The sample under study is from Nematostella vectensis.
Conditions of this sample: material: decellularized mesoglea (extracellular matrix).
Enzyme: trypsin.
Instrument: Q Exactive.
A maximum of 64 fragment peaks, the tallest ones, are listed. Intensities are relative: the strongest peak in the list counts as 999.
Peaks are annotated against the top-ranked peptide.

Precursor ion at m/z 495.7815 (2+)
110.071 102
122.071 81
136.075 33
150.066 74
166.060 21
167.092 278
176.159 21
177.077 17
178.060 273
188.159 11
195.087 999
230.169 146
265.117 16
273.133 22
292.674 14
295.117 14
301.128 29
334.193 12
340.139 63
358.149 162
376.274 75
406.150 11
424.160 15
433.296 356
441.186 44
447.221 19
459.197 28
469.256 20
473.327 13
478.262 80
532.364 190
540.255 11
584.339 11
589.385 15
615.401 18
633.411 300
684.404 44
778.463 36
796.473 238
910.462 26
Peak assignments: y(1) +K(tmt) at 376.274, y(2) +G at 433.296, y(3) +V at 532.364, y(4) +T at 633.411, y(5) +Y at 796.473, b(2) +GH at 195.087, b(3) +Y at 358.149, b(4) +T at 459.197, y(4)-H2O at 615.401, y(5)-H2O at 778.463, b(2)-H2O at 177.077, b(3)-H2O at 340.139, b(4)-H2O at 441.186, b(5)-H2O at 540.255, a(2) at 167.092, YT internal at 265.117, HY-CO internal at 273.133, HY internal at 301.128, immonium H at 110.071, immonium Y at 136.075, tag ion at 230.169
ID: GHYTVGK(tmt) (very strong, 99%)
Modifications: a TMT 6/10/11-plex tag on K7
Intensity explained: 80%
Bonds covered: 5 of 6